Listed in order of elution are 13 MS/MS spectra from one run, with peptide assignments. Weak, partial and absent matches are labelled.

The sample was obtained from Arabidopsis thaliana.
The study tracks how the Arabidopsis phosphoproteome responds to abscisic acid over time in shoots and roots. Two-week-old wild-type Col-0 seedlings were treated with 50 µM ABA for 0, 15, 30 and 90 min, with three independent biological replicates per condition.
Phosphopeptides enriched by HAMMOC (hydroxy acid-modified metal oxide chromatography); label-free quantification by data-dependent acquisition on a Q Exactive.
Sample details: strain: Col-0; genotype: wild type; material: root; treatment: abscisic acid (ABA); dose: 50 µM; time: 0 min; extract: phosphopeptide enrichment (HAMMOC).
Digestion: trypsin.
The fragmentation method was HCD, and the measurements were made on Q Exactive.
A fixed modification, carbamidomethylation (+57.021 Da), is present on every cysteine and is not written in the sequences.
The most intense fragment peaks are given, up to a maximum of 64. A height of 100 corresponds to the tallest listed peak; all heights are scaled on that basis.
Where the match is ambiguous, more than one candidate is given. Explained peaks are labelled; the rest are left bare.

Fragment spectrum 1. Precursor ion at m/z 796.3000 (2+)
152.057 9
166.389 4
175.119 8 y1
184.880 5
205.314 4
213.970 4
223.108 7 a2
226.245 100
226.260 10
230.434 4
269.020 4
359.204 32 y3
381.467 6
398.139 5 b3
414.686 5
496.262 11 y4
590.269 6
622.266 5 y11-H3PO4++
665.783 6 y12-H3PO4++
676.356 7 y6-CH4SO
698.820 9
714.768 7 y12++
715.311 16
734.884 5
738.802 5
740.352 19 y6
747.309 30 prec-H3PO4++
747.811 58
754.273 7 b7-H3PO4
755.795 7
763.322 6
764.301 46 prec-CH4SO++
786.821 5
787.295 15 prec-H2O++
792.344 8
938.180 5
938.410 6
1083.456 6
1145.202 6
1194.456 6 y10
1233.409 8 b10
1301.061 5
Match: YSM(ox)GSET(ph)PM(ox)HPSR (75%) or YSM(ox)GS(ph)ETPM(ox)HPSR (20%)

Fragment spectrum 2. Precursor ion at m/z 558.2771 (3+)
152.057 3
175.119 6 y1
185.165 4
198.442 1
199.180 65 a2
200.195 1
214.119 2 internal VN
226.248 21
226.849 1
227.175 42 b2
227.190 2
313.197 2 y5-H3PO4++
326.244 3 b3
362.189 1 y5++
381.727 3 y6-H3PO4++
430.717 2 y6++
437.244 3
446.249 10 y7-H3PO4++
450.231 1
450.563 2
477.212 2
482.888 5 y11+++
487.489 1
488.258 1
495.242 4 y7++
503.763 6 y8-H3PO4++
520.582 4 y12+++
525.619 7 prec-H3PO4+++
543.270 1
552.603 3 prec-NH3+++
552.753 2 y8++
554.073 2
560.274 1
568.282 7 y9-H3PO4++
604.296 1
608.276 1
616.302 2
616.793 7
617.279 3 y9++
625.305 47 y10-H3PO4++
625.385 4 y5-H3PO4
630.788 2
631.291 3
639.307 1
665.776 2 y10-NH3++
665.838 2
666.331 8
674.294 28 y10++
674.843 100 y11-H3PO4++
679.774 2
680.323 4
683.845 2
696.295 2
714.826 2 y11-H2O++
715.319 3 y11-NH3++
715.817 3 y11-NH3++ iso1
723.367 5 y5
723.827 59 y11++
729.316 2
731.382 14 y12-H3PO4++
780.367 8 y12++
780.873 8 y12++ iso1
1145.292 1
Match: LLVNEDEHPS(ph)KRR (99%)
Theoretical neutral mass: 1671.8094 Da
Error: +0.1 ppm
Cleavages seen: 9 of 12

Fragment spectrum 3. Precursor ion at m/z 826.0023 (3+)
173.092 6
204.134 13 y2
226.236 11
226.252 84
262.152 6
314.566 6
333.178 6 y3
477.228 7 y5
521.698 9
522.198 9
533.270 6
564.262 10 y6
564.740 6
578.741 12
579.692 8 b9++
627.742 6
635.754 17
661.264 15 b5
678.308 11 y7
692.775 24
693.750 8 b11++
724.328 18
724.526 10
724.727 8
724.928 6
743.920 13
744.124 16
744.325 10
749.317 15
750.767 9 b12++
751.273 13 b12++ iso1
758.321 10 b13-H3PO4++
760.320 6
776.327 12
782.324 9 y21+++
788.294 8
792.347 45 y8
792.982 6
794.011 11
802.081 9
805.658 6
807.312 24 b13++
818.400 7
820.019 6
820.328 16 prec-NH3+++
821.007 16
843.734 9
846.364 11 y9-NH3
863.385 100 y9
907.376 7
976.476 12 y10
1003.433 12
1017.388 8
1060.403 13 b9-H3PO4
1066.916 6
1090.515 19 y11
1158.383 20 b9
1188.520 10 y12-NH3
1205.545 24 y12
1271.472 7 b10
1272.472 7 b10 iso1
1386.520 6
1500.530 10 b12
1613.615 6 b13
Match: MDREETS(ph)DNIDNIANNSGSEGK (65%) or MDREET(ph)SDNIDNIANNSGSEGK (30%)

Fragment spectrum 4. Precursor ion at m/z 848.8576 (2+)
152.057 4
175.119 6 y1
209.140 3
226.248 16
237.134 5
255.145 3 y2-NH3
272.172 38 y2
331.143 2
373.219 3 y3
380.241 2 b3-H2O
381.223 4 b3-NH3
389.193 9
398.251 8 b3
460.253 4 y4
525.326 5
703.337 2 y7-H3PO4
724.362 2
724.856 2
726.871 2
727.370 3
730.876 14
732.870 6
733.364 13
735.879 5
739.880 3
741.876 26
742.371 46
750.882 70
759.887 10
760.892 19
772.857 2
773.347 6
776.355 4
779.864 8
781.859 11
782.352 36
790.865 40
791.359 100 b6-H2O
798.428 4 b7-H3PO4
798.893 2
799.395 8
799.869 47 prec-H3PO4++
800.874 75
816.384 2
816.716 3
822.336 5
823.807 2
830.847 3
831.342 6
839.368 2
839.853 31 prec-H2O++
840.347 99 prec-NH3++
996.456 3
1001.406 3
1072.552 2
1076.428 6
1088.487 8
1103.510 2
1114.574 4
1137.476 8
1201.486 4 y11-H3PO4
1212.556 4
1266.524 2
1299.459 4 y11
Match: QLRPS(ph)FSSSS(ph)STPR (25%) or QLRPS(ph)FSS(ph)SSSTPR (15%) or QLRPSFS(ph)SSS(ph)STPR (15%) or QLRPS(ph)FSSS(ph)SSTPR (10%)

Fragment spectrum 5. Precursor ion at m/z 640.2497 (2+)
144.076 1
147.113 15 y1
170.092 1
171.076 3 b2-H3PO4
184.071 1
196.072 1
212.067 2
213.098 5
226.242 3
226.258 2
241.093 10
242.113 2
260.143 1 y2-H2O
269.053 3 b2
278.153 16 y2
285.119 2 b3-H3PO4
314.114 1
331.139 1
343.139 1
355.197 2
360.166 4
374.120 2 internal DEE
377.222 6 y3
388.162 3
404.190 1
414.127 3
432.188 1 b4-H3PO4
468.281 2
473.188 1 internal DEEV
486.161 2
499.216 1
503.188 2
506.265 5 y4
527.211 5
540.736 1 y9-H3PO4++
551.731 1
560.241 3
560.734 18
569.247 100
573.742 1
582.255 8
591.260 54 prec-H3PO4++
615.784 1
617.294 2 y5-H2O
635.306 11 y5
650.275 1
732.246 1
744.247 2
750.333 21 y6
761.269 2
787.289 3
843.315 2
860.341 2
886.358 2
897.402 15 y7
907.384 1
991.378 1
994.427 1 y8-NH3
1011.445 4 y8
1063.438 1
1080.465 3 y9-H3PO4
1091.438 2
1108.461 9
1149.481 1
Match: TS(ph)NFDEEVMK (95%)
Theoretical neutral mass: 1278.4839 Da
Error: +0.7 ppm
Cleavages seen: 8 of 9

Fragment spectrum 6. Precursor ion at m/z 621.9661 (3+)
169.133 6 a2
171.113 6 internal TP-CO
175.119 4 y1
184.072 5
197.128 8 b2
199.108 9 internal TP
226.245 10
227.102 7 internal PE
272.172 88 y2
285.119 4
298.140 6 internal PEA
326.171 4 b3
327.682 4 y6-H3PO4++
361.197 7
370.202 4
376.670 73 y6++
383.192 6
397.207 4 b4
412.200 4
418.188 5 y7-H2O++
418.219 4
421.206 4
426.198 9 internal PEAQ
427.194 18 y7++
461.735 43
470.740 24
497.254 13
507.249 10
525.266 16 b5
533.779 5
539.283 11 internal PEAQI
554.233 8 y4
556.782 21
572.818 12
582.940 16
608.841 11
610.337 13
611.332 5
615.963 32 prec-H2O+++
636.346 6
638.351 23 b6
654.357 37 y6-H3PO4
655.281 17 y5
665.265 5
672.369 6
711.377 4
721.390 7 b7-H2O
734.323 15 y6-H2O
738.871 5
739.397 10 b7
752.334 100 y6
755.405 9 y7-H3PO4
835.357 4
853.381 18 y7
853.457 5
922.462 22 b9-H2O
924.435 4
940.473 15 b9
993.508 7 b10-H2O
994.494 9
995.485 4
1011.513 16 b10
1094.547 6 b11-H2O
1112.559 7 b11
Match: VPEAQITNSATPTTT(ph)PR (90%) or VPEAQITNSATPTT(ph)TPR (10%)
Theoretical neutral mass: 1862.8775 Da
Error: -0.6 ppm
Cleavages seen: 13 of 16

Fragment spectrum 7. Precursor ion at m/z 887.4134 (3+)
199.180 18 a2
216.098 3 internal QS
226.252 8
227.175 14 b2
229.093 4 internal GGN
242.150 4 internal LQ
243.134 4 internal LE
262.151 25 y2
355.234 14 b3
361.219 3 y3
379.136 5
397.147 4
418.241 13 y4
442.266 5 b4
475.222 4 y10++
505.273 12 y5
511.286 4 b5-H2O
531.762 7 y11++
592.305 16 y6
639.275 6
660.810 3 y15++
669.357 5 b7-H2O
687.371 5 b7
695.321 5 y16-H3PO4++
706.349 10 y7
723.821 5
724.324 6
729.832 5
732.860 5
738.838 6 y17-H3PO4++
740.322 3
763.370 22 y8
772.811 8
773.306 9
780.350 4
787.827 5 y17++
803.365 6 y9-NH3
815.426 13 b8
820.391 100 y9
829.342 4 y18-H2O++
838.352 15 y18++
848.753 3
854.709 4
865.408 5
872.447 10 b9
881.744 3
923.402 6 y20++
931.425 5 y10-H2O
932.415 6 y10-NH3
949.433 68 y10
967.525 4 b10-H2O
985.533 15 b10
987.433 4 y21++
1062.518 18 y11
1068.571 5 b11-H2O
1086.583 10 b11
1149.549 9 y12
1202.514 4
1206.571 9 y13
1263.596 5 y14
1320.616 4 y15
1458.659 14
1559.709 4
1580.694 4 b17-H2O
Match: ILQSSSAQGLTSS(ph)GGGSLEGGNSSGVSR (85%) or ILQSSSAQGLTS(ph)SGGGSLEGGNSSGVSR (10%)
Theoretical neutral mass: 2659.2086 Da
Error: +3.7 ppm
Cleavages seen: 22 of 27

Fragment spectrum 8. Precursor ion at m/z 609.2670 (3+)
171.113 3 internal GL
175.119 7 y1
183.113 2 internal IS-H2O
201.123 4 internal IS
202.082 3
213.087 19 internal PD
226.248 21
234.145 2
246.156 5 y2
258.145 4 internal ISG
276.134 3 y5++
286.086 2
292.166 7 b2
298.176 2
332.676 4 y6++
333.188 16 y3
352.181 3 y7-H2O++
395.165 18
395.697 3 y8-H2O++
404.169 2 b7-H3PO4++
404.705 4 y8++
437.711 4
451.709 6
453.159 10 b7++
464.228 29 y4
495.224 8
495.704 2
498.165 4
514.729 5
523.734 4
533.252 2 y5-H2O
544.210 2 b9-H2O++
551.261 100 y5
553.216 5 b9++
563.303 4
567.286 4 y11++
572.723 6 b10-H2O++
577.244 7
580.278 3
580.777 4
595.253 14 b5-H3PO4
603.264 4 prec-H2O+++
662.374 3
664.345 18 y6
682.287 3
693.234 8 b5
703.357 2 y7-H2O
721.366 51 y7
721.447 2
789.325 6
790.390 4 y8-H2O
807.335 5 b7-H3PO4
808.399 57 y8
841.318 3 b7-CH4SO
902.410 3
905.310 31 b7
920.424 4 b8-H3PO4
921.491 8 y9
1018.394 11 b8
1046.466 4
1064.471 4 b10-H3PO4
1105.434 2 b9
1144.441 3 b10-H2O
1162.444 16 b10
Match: KYS(ph)SM(ox)PDISGLSMSAR (60%) or KYSS(ph)M(ox)PDISGLSMSAR (40%)

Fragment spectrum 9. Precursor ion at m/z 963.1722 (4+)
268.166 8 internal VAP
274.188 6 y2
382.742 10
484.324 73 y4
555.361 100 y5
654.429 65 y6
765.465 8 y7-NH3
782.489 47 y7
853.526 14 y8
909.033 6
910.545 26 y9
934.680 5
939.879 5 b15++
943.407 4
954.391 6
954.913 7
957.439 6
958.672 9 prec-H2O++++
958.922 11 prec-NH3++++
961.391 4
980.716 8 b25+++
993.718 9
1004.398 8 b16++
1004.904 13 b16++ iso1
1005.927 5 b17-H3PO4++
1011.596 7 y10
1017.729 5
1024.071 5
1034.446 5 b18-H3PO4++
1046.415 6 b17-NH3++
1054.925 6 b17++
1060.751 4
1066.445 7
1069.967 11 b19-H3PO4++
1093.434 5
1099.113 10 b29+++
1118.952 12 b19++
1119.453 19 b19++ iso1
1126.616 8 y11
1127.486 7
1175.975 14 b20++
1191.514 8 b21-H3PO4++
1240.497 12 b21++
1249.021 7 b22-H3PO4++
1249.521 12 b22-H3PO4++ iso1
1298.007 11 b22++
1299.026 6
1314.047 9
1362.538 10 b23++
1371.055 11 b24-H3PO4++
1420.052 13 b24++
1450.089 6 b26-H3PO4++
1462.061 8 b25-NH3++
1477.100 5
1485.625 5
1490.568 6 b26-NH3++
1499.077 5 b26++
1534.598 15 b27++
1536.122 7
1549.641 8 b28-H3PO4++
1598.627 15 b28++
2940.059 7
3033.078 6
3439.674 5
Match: (ac)-ASIS(ph)NEPERENRDEEETGANEDEDTGAQVAPIVR (60%) or (ac)-AS(ph)ISNEPERENRDEEETGANEDEDTGAQVAPIVR (40%)

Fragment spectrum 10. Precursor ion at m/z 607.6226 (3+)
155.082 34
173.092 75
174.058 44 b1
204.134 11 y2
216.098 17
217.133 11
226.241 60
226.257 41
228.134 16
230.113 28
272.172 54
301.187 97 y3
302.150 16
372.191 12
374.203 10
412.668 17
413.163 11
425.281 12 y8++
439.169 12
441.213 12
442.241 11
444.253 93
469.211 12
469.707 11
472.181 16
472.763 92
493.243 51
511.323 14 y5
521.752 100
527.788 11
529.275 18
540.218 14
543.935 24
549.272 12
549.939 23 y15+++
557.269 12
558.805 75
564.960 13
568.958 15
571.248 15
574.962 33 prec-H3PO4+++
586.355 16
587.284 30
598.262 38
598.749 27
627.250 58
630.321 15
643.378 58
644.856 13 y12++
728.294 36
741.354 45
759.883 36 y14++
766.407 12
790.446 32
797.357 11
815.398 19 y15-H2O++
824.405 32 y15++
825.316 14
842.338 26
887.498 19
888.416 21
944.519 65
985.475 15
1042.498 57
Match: (ac)-MEDDGKSS(ph)PKLPIPGK (70%) or (ac)-MEDDGKS(ph)SPKLPIPGK (20%)

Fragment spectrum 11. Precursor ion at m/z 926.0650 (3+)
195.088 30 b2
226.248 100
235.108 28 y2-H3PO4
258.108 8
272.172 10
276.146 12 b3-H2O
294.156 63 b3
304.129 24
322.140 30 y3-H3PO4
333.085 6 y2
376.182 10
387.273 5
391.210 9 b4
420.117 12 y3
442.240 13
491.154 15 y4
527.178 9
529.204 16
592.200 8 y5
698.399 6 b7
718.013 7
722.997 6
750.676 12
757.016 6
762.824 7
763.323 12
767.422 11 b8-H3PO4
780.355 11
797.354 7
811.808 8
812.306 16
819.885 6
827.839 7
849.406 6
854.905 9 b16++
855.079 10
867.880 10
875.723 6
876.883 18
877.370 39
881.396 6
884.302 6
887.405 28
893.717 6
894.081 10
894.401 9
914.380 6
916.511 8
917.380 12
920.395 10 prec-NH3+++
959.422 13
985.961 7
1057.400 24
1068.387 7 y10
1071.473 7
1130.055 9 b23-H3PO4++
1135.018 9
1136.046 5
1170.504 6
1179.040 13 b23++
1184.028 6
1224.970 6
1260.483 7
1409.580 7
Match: HGVPPPLS(ph)PETDKTTASSSNTTASS(ph)F (80%)

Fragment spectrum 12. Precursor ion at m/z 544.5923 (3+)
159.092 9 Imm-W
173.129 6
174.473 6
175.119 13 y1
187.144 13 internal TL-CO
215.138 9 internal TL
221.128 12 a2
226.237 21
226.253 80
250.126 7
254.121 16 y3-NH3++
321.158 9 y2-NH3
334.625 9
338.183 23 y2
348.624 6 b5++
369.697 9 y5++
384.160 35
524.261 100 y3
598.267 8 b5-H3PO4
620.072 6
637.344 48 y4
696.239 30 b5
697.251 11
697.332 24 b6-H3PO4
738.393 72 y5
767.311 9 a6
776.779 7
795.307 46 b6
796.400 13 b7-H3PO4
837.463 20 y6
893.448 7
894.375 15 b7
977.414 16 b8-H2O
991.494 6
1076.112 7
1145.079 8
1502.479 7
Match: TFT(ph)HEVVTLWYR (65%) or T(ph)FTHEVVTLWYR (30%)

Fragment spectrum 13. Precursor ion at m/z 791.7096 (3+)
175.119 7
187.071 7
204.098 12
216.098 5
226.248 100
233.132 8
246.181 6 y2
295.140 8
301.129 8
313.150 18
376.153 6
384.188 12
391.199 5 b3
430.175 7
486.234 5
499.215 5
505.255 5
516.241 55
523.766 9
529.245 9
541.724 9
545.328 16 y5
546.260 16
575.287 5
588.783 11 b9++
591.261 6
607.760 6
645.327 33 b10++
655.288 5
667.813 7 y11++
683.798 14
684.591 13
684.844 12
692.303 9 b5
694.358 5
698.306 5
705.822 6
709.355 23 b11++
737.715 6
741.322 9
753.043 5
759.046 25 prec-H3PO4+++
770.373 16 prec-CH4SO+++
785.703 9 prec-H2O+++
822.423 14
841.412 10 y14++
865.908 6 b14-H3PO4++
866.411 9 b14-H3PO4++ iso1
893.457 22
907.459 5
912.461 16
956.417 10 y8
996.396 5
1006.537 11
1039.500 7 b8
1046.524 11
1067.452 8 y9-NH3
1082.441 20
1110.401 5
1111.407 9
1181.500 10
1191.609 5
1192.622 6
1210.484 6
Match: KFDWDHPLHLQPM(ox)S(ph)PTTVK (90%)
Theoretical neutral mass: 2372.1025 Da
Error: +1.9 ppm
Cleavages seen: 8 of 18